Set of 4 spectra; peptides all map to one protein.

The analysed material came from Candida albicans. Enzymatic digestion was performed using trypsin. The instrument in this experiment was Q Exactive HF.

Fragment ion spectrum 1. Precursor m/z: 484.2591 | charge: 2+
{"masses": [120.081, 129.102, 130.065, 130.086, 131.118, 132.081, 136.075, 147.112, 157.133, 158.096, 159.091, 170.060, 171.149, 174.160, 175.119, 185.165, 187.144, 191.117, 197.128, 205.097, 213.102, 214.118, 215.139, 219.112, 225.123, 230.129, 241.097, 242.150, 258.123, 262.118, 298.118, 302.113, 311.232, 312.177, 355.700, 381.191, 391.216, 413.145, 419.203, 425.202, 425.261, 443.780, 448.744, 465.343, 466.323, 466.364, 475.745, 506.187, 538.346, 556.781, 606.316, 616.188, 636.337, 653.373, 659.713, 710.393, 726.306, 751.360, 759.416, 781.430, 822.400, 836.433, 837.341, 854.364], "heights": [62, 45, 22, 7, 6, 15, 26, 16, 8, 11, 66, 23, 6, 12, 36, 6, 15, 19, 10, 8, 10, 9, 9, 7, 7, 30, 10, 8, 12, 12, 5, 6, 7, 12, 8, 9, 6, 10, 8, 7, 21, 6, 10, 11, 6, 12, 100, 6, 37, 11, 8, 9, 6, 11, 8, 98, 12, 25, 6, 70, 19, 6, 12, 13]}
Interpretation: WAGDLLHR
Confidence: 99%
Close rivals: n/a
Labelled peaks:
ion	m/z
imm(W)	159.091
y1	175.119
a2	230.129
b2	258.123
y2	312.177
y6++	355.700
y7++	391.216
y3	425.261
p-NH3++	475.745
y4	538.346
y5	653.373
y6	710.393
y7	781.430

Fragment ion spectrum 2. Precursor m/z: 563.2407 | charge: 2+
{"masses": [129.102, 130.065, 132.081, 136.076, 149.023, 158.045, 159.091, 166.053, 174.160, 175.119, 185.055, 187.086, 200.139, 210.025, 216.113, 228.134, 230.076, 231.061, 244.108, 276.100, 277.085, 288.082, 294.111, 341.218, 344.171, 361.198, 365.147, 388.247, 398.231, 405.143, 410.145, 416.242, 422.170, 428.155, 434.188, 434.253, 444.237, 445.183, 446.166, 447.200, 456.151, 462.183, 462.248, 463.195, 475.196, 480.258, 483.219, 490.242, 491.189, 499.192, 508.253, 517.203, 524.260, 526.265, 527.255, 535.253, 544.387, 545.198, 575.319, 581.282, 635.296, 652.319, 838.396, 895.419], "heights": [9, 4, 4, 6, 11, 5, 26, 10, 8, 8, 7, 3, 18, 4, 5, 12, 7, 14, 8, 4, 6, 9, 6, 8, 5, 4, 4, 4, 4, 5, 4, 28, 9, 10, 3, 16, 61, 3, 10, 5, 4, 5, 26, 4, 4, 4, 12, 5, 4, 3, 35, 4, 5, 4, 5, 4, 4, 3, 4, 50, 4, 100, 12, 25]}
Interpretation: N[+0.9840]DGWAGYWR
Confidence: 98%
Close rivals: n/a
Labelled peaks:
ion	m/z
imm(Y)	136.076
imm(W)	159.091
y1	175.119
b2	231.061
b3	288.082
y2-NH3	344.171
y2	361.198
b4-H2O	456.151
a5	517.203
y3	524.260
b5	545.198
y4	581.282
y5-NH3	635.296
y5	652.319
y6	838.396
y7	895.419

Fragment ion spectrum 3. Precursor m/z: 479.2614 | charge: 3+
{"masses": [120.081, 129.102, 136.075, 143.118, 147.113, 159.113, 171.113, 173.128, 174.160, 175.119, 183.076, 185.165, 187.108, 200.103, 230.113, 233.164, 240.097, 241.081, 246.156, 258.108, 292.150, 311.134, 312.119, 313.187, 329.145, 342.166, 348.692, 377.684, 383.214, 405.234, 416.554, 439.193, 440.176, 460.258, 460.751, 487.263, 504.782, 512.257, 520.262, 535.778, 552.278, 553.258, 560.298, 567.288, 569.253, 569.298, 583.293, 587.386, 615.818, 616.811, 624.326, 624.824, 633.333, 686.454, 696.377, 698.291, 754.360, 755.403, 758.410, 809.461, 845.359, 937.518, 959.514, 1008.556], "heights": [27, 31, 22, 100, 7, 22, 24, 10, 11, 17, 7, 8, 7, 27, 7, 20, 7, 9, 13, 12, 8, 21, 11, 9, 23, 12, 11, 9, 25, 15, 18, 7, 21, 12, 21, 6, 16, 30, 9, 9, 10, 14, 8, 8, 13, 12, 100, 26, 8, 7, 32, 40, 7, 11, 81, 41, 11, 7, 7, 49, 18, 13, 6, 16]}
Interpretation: GLQEAQLLAEHAR
Confidence: 99%
Close rivals: n/a
Labelled peaks:
ion	m/z
a2	143.118
b2	171.113
y1	175.119
internal-AQ	200.103
internal-QE-CO	230.113
internal-QE-H2O	240.097
y2	246.156
internal-QE	258.108
y5++	292.150
internal-QEA-H2O	311.134
internal-AQL	313.187
internal-QEA	329.145
y6++	348.692
y3	383.214
y7++	405.234
y8-H2O++	460.258
y8-NH3++	460.751
y9++	504.782
y4	512.257
y10-H2O++	560.298
y10++	569.298
y5	583.293
y11-H2O++	624.326
y11-NH3++	624.824
y11++	633.333
y6	696.377
y7	809.461
y8	937.518
y9	1008.556

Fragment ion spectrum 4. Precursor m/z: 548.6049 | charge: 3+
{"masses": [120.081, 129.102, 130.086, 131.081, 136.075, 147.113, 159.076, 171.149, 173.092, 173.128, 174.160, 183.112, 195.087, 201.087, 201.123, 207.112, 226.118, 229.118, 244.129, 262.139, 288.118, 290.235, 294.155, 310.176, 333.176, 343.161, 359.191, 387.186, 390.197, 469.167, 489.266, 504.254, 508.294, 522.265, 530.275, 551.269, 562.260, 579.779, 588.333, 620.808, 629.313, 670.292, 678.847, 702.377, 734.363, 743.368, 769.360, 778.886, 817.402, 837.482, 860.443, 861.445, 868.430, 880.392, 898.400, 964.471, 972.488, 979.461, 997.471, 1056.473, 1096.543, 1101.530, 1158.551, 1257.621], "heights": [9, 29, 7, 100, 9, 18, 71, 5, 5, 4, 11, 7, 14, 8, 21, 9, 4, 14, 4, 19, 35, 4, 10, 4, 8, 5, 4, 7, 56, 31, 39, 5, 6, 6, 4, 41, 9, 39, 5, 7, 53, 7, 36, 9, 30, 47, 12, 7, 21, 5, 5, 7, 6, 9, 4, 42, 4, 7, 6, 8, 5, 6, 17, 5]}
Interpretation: SAEVVGHFDNVVGADK
Confidence: 99%
Close rivals: n/a
Labelled peaks:
ion	m/z
imm(F)	120.081
y1-H2O	129.102
y1-NH3	130.086
a2	131.081
y1	147.113
b2	159.076
internal-AE-CO	173.092
internal-GH	195.087
internal-AE	201.087
internal-EV-CO	201.123
internal-EV	229.118
y2-H2O	244.129
y2	262.139
b3	288.118
internal-VGH	294.155
y3	333.176
internal-VGAD	343.161
a4	359.191
b4	387.186
y4	390.197
y5	489.266
y10++	551.269
y11++	579.779
y6	588.333
y12++	629.313
y13++	678.847
y7	702.377
y14-H2O++	734.363
y14++	743.368
y15++	778.886
y8	817.402
y9	964.471
b10	1056.473
y10	1101.530
y11	1158.551
y12	1257.621

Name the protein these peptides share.
pH-regulated antigen PRA1 (PRA1, P87020).

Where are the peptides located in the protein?
GLQEAQLLAEHAR (58-70), SAEVVGHFDNVVGADK (93-108), NDGWAGYWR (124-132), WAGDLLHR (172-179).

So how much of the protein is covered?
15% (46 of 299 residues).